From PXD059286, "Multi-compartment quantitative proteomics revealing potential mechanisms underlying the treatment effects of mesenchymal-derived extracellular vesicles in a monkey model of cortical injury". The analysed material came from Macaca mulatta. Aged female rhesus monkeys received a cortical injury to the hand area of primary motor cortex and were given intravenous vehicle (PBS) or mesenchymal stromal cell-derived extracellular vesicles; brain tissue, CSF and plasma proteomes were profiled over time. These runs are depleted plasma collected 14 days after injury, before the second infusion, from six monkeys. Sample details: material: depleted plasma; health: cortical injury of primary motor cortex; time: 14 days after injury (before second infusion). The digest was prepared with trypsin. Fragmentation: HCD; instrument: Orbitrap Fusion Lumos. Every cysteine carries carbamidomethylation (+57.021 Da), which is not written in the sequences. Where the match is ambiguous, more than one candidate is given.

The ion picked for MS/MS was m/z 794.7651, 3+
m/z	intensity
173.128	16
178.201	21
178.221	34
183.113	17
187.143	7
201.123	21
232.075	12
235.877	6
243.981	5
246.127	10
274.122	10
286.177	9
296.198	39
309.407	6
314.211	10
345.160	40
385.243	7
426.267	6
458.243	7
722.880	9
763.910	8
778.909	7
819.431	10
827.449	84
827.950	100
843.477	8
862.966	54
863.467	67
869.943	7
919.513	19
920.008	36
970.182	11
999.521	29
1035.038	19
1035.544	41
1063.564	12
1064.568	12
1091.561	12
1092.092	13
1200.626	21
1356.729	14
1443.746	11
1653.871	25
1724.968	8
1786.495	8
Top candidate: VTLACLAPLSGVHFQLWRGEK - 0.99
Modifications: only the fixed ones
Chemical formula: C109H172N30O28S
Explained intensity: 81%
Backbone bonds with an ion: 11 of 20
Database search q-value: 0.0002
Measured neutral mass: 2381.273 Da
Order taken from the database: V1-T2, G11-V12, F14-K21
What each peak is:
- 173.128: a2+
- 183.113: b2-H2O+
- 201.123: b2+
- 232.075: AC internal
- 246.127: CL-CO internal
- 274.122: CL internal
- 286.177: TLA internal
- 296.198: b3-H2O+
- 314.211: b3+
- 345.160: LAC internal
- 385.243: b4+
- 458.243: LACL internal
- 778.909: y13++
- 827.449: y14++
- 827.950: y14++ isotope
- 862.966: y15++
- 863.467: y15++ isotope
- 919.513: y16++
- 920.008: y16++ isotope
- 999.521: y17++
- 1035.038: y18++
- 1035.544: y18++ isotope
- 1063.564: y8+
- 1064.568: y8+ isotope
- 1200.626: y9+
- 1356.729: y11+
- 1443.746: y12+
- 1653.871: y14+